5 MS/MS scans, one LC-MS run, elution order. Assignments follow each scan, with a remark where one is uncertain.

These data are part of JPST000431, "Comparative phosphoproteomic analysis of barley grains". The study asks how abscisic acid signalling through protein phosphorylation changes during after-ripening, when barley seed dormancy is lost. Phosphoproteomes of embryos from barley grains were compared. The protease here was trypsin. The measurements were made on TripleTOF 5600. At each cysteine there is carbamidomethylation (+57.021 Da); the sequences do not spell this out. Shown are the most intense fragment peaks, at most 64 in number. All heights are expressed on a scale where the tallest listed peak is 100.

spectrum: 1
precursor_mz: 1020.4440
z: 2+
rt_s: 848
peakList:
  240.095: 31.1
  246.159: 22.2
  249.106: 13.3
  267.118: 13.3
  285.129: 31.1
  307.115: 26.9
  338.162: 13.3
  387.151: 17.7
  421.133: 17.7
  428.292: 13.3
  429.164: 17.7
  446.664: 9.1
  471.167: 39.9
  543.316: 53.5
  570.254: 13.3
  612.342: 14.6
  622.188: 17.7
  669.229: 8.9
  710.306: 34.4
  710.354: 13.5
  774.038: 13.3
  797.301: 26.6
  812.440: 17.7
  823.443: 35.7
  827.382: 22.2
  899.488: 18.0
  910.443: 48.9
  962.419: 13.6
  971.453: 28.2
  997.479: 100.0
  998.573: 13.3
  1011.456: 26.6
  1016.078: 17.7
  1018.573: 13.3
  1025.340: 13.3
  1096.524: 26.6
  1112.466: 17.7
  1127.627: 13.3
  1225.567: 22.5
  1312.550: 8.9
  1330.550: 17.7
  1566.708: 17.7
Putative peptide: QQ(deam)ESPDEEVSS(ph)LSPTVAR (very weak, 25%); alternatively Q(deam)QESPDEEVSS(ph)LSPTVAR (very weak, 20%)
Precursor neutral mass: 2038.873 Da
Fragment ions (best match): 997.479 -> y9; 543.316 -> y5; 910.443 -> y8; 240.095 -> b2-H2O; 971.453 -> parent-H3PO4^2; 797.301 -> b7-H2O; 1011.456 -> parent-H2O^2; 1096.524 -> y10; 1225.567 -> y11; 246.159 -> y2; 827.382 -> y15^2; 899.488 -> y9-H3PO4; 387.151 -> b3; 429.164 -> int ESPD; 1566.708 -> y14; 612.342 -> y6-H2O; 998.573 -> y10-H3PO4; 1127.627 -> y11-H3PO4; 669.229 -> b6-NH3; 1312.550 -> b12-H3PO4

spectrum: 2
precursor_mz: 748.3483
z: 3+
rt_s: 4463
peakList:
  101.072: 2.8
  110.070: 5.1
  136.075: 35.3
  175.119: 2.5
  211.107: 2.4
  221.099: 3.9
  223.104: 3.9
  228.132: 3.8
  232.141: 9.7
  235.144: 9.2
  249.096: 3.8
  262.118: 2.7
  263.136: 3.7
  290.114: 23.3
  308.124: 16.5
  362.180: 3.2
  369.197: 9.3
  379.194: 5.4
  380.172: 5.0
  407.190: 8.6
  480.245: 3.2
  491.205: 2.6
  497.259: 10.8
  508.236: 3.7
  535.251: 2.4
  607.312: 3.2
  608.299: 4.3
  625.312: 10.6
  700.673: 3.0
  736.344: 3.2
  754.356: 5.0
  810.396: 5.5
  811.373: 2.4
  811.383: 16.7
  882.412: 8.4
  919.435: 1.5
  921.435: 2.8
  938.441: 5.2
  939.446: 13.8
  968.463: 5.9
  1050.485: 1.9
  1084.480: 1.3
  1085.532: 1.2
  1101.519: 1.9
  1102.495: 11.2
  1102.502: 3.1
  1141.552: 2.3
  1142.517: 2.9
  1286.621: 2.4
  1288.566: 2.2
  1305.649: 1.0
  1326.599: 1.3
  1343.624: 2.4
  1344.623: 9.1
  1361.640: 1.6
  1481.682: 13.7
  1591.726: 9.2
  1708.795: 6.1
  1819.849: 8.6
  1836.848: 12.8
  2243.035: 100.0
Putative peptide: GSYVQVQHGGQYGAGQ(deam)QQHGR (strong, 90%)
Calculated mass: 2242.0264 Da | Share of listed intensity explained: 76% | Precursor neutral mass: 2242.023 Da
Fragment ions: 2243.035 -> parent; 136.075 -> imm(Y); 290.114 -> b3-H2O; 811.383 -> y7; 308.124 -> b3; 939.446 -> y9; 1481.682 -> y14; 1836.848 -> y17; 497.259 -> y4; 625.312 -> y5; 232.141 -> y2; 369.197 -> y3; 1344.623 -> y13; 407.190 -> b4; 1819.849 -> y17-NH3; 882.412 -> y8; 1708.795 -> y16; 968.463 -> y18^2; 938.441 -> b9-H2O; 110.070 -> imm(H); 754.356 -> y6; 608.299 -> y5-NH3; 736.344 -> b15-H2O^2; 1102.502 -> y10; 101.072 -> imm(Q); 175.119 -> y1; 535.251 -> b5; 1343.624 -> b13-H2O; 1141.552 -> b11; 1361.640 -> b13

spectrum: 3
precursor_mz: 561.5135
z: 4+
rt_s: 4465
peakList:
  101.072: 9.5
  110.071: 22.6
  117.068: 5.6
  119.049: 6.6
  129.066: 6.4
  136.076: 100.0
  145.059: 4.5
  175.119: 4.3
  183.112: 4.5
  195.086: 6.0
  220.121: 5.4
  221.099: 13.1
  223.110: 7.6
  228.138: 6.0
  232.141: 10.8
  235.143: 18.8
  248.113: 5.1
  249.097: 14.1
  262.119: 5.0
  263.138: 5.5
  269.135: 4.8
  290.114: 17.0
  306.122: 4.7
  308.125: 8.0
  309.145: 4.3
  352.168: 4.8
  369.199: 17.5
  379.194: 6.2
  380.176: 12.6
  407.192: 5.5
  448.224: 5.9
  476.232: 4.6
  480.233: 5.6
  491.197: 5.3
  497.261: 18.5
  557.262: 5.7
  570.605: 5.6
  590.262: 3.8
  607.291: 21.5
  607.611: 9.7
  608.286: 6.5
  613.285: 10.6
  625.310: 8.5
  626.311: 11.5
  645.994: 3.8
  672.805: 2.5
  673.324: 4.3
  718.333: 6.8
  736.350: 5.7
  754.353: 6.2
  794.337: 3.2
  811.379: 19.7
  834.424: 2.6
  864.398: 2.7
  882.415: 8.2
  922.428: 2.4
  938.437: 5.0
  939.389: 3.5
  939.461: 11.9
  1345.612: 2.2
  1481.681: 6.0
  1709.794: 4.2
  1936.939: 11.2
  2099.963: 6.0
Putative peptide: GSYVQVQHGGQYGAGQ(deam)QQHGR (moderate, 80%); alternatively GSYVQVQHGGQYGAGQQ(deam)QHGR (very weak, 20%)
Precursor neutral mass: 2242.025 Da
Fragment ions (best match): 136.076 -> imm(Y); 110.071 -> imm(H); 811.379 -> y7; 235.143 -> int YV-CO; 497.261 -> y4; 369.199 -> y3; 290.114 -> b3-H2O; 232.141 -> y2; 101.072 -> imm(Q); 625.310 -> y5; 882.415 -> y8; 308.125 -> b3; 608.286 -> y5-NH3; 129.066 -> int GA; 379.194 -> a4; 754.353 -> y6; 1481.681 -> y14; 195.086 -> int HG; 736.350 -> b15-H2O^2; 557.262 -> parent-NH3^4; 117.068 -> a2; 480.233 -> y4-NH3; 407.192 -> b4; 263.138 -> int YV; 938.437 -> b9-H2O; 352.168 -> y3-NH3; 145.059 -> b2; 175.119 -> y1; 672.805 -> y13^2; 922.428 -> y9-NH3

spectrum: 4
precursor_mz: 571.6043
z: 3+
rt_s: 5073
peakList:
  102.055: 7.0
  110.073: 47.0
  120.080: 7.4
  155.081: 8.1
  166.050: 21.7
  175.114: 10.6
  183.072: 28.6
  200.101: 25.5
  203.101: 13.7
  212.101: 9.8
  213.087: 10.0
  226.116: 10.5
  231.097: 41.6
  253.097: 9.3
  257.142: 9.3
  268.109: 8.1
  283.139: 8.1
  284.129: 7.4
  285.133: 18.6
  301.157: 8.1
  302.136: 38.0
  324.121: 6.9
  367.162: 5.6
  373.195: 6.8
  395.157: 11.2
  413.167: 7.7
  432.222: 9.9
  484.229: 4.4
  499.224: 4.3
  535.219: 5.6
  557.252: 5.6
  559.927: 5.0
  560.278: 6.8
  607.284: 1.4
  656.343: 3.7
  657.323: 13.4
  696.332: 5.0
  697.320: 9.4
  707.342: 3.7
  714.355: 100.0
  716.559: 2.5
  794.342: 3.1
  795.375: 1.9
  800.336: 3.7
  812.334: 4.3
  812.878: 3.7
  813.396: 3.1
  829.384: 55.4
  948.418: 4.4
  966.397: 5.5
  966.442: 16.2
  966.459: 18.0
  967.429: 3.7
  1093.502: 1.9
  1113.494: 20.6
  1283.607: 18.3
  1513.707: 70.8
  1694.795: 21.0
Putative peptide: AQTEAVFHDGPQQQ(deam)R (weak, 55%); alternatively AQTEAVFHDGPQQ(deam)QR (weak, 40%)
Precursor neutral mass: 1711.791 Da
Fragment ions (best match): 714.355 -> y6; 1513.707 -> y13; 829.384 -> y7; 110.073 -> imm(H); 231.097 -> int TE; 302.136 -> int TEA; 200.101 -> b2; 1113.494 -> y9; 285.133 -> int FH; 1283.607 -> y11; 966.442 -> y8; 203.101 -> int TE-CO; 657.323 -> y5; 213.087 -> int TE-H2O; 432.222 -> y3; 697.320 -> y6-NH3; 257.142 -> int FH-CO; 155.081 -> int GP; 283.139 -> b3-H2O; 413.167 -> b4-NH3; 120.080 -> imm(F); 284.129 -> b3-NH3; 102.055 -> imm(E); 560.278 -> y4; 557.252 -> y9^2; 696.332 -> b13-H2O^2; 948.418 -> y8-H2O; 812.878 -> y14-NH3^2

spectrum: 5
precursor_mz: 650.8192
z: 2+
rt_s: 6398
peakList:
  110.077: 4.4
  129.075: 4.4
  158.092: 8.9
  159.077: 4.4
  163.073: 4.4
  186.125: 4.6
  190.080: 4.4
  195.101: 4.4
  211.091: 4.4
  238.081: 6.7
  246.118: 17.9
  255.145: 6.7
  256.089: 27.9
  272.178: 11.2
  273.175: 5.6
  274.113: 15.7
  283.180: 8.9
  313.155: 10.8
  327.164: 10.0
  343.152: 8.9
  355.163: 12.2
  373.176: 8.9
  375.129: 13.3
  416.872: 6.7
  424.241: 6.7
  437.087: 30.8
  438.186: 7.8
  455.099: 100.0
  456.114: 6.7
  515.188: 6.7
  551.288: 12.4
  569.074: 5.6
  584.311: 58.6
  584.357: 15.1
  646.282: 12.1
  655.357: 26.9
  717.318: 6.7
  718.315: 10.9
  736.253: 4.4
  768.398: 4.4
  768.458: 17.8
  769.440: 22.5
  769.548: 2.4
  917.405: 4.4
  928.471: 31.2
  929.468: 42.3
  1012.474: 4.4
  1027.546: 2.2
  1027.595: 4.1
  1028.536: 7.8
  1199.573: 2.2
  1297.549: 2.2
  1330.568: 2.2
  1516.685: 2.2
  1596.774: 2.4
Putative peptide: N(deam)GTVCLAPTNPR (moderate, 70%)
Precursor neutral mass: 1299.624 Da
Fragment ions: 584.311 -> y5; 928.471 -> y8; 256.089 -> b3-H2O; 655.357 -> y6; 355.163 -> b4-H2O; 646.282 -> b6; 158.092 -> y1-NH3; 373.176 -> b4; 255.145 -> y2-NH3; 515.188 -> b5-H2O; 717.318 -> b7; 1027.546 -> y9